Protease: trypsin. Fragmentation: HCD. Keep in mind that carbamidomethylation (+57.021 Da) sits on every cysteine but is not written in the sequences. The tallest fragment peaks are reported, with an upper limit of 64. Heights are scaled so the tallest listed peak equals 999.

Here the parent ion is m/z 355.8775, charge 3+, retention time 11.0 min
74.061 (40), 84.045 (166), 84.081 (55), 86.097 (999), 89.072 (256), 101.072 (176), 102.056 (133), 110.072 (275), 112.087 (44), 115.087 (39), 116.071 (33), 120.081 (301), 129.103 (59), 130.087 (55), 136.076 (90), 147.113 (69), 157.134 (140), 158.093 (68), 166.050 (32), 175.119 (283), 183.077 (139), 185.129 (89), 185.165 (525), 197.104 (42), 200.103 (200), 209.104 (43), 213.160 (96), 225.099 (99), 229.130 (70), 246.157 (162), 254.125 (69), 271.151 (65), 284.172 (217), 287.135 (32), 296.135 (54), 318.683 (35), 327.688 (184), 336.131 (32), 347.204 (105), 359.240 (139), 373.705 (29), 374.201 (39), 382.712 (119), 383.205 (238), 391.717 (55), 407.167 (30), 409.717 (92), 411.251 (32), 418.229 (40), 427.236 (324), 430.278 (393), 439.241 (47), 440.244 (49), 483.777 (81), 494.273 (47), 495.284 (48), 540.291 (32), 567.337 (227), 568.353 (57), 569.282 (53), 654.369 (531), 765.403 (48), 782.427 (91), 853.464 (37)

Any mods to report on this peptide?
No, nothing to report.

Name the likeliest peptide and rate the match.
VLAQSHAIAR 99%

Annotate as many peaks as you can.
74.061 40 unknown
84.045 166 Imm-Q-NH3
84.081 55 unknown
86.097 999 Imm-L/I
89.072 256 unknown
101.072 176 Imm-Q
102.056 133 unknown
110.072 275 Imm-H
112.087 44 Imm-R-NH3
115.087 39 unknown
116.071 33 unknown
120.081 301 unknown
129.103 59 unknown
130.087 55 unknown
136.076 90 unknown
147.113 69 unknown
157.134 140 internal LA-CO
158.093 68 y1-NH3
166.050 32 unknown
175.119 283 y1
183.077 139 unknown
185.129 89 internal LA
185.165 525 a2
197.104 42 internal SH-CO
200.103 200 internal AQ
209.104 43 internal HA
213.160 96 b2
225.099 99 internal SH
229.130 70 y2-NH3
246.157 162 y2
254.125 69 unknown
271.151 65 unknown
284.172 217 y5++
287.135 32 internal AQS
296.135 54 internal SHA
318.683 35 unknown
327.688 184 y6++
336.131 32 unknown
347.204 105 unknown
359.240 139 y3
373.705 29 unknown
374.201 39 unknown
382.712 119 y7-H2O++
383.205 238 y7-NH3++
391.717 55 y7++
407.167 30 unknown
409.717 92 unknown
411.251 32 unknown
418.229 40 y8-H2O++
427.236 324 y8++
430.278 393 y4
439.241 47 unknown
440.244 49 unknown
483.777 81 y9++
494.273 47 unknown
495.284 48 unknown
540.291 32 unknown
567.337 227 y5
568.353 57 unknown
569.282 53 unknown
654.369 531 y6
765.403 48 y7-NH3
782.427 91 y7
853.464 37 y8

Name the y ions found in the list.
y1, y2, y3, y4, y5, y6, y7, y8 and y9.

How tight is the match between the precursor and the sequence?
The m/z calculates to 355.8770, so the error is +1.5 ppm.